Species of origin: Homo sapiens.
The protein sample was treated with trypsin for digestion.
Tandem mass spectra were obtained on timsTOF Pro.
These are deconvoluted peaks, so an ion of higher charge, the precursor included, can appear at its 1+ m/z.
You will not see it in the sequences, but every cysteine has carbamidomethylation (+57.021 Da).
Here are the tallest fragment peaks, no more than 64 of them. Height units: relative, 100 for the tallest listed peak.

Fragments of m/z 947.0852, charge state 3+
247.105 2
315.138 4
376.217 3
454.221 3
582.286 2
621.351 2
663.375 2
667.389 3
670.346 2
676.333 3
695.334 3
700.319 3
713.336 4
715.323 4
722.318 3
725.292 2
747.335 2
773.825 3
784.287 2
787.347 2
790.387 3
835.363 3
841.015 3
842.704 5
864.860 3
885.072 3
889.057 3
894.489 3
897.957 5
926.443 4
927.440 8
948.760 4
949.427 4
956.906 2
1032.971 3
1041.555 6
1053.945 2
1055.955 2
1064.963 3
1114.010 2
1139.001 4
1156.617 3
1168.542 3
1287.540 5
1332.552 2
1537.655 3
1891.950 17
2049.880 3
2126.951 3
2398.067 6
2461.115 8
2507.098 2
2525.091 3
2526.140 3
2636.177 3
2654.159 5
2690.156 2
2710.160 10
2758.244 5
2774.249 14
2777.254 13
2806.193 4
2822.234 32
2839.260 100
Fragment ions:
ion	m/z
y3	376.217
y5	676.333
y6	790.387
y7	927.440
y11^2+	700.319
y17	2126.951
y21	2525.091
b6	713.336
b14^2+	864.860
b16^2+	956.906
b17	2049.880
y21-CH4SO	2461.115
y21-H2O	2507.098
y22-NH3	2636.177
b6-H2O	695.334
Proposed sequence: WQQGNVFSCSVM(+15.99)HEALHNHYTQK plus a sodium ion in place of a proton (+21.982 Da), site not determined - weak, 40%; anything else - weak, 60%
Neutral mass: 2838.234 Da